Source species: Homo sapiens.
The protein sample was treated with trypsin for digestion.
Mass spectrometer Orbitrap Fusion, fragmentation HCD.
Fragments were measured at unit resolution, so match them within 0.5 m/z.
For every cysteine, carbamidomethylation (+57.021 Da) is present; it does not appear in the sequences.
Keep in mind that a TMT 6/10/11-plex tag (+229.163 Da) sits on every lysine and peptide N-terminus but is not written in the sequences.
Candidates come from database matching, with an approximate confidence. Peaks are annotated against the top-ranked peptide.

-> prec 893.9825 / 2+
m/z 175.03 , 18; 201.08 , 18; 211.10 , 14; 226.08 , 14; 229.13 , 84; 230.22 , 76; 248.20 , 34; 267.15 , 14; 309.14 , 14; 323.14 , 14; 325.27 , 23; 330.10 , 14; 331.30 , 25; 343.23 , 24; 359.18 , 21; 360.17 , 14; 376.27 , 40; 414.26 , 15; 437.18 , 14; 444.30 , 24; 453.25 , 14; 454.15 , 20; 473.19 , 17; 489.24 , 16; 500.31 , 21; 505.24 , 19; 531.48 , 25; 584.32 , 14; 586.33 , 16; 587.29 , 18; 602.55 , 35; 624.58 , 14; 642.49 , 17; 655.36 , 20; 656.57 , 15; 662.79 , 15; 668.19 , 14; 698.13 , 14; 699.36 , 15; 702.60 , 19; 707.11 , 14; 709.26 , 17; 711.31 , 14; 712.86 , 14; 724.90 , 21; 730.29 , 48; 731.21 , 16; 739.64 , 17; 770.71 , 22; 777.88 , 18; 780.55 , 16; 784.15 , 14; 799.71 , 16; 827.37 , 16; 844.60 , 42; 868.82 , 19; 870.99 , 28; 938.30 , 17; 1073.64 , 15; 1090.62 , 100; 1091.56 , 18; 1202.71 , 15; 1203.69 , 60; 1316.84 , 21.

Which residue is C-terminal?
Leucine or isoleucine, written L/I.

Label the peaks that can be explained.
229.13 (y2), 343.23 (y3), 584.32 (y5), 331.30 (b1), 444.30 (b2), 531.48 (b3), 602.55 (b4), 730.29 (b5), 844.60 (b6), 1090.62 (b8), 1203.69 (b9), 1316.84 (b10), 325.27 (y3-H2O), 453.25 (y4-H2O), 827.37 (b6-NH3), 1073.64 (b8-NH3), 702.60 (a5), 731.21 (b5 isotope), 1091.56 (b8 isotope)

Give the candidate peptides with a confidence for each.
#1 TISAQNMDILQNPL (0.99)

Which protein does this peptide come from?
Alpha-N-acetylgalactosaminidase (NAGA, P17050), residues 288 to 301.

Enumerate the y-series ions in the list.
y2, y3 and y5.

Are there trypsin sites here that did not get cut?
None were missed.